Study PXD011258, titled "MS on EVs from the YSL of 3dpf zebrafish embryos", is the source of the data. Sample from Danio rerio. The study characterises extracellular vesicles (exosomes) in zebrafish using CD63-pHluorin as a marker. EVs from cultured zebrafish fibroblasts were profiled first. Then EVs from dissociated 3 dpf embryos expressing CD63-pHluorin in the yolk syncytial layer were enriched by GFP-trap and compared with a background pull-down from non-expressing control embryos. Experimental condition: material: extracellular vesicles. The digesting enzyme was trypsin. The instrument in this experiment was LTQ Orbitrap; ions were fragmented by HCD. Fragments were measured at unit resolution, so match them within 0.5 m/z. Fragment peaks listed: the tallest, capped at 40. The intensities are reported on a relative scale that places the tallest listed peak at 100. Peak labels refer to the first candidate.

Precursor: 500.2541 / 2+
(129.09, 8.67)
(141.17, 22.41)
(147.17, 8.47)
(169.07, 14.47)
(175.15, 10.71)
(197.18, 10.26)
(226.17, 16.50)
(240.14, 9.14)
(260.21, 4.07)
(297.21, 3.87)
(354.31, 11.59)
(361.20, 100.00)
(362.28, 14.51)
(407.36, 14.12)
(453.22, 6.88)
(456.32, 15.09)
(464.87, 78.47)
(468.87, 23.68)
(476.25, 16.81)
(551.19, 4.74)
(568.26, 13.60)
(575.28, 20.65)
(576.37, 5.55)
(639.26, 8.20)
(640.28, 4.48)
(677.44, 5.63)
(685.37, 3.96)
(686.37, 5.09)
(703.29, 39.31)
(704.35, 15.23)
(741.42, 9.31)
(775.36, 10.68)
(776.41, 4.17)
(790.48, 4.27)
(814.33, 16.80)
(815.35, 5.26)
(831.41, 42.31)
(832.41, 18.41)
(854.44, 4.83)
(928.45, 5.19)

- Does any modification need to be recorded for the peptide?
  No, nothing to report.

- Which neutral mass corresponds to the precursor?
  The calculation (m/z − 1.00728) × 2 returns 998.494 Da.

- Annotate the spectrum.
  y1 (175.15); y2 (361.20); y3 (476.25); y4 (575.28); y5 (703.29); y6 (831.41); y7 (928.45); y7^2 (464.87); b2 (169.07); b3 (297.21); b6 (639.26); y5-H2O (685.37); y5-NH3 (686.37); y6-NH3 (814.33); a2 (141.17); y2 13C (362.28); y4 13C (576.37); b6 13C (640.28); y5 13C (704.35); y6-NH3 13C (815.35); y6 13C (832.41)

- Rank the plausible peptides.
    APQQVDWR (confidence 99%)

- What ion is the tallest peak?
  m/z 361.20 is due to y2, that is, the last 2 residues (WR), charge 1+.

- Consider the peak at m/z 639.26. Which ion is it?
  The annotation at m/z 639.26 is b6, which stands for the first 6 residues (APQQVD), charge 1+.

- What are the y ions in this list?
  y1, y2, y3, y4, y5, y6 and y7.

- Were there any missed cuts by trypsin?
  None present.